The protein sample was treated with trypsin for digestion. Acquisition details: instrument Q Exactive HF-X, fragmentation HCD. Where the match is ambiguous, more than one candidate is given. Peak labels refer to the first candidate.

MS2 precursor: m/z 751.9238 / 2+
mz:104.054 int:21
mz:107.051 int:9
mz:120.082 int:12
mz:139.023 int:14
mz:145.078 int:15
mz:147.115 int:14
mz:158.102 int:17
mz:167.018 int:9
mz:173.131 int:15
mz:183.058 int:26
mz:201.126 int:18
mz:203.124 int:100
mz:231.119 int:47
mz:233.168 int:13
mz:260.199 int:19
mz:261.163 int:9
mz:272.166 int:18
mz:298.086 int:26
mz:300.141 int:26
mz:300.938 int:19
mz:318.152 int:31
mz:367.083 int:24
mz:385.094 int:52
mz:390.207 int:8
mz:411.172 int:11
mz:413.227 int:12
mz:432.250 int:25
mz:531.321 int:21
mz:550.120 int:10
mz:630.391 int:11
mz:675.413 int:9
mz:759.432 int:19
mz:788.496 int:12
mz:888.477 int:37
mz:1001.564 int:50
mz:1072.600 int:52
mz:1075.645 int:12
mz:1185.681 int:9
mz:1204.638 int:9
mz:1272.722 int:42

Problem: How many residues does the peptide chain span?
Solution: Residue count: 14.

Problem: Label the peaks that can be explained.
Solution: {"147.12": "y1 +K", "260.20": "y2 +L", "432.25": "y4 +GD", "531.32": "y5 +V", "630.39": "y6 +V", "759.43": "y7 +E", "888.48": "y8 +E", "1001.56": "y9 +L", "1072.60": "y10 +A", "1185.68": "y11 +L", "1272.72": "y12 +S", "231.12": "b2 +MV", "318.15": "b3 +S", "300.14": "b3-H2O", "413.23": "b4-H2O", "203.12": "a2", "173.13": "internal SL-CO", "201.13": "internal SL", "272.17": "internal SLA", "104.05": "M immonium"}

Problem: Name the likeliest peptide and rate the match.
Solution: MVSLALEEVVGDLK
P(correct): 99%